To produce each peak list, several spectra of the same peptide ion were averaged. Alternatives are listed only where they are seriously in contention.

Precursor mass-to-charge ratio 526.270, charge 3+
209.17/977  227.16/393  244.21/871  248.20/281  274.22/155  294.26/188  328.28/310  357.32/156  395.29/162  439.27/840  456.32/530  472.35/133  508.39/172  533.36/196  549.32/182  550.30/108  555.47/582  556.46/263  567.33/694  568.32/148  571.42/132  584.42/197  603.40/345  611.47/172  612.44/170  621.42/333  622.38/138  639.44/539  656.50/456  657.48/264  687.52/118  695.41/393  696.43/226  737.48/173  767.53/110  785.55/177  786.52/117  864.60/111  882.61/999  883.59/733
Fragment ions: 244.21 = y2+, 357.32 = y3+, 555.47 = y5+, 656.50 = y6+, 785.55 = y7+, 882.61 = y8+, 209.17 = b2+, 439.27 = b4+, 567.33 = b5+, 695.41 = b6+, 639.44 = y6-NH3+, 767.53 = y7-H2O+, 864.60 = y8-H2O+, 549.32 = b5-H2O+, 556.46 = y5+ isotope, 568.32 = b5+ isotope, 696.43 = b6+ isotope
Peptide: HATEQQPETPTLPK [almost certain, 99%]
Modifications: none
Formula: C68H109N19O24
Share of listed intensity explained: 58%
Backbone bonds with an ion: 9 of 13
Order not shown by the fragments: H1-A2, T3-E4, P10-T11, P13-K14

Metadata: Origin (species): Zea mays. Fragmentation | HCD. Fragments were measured at unit resolution, so match them within 0.5 m/z.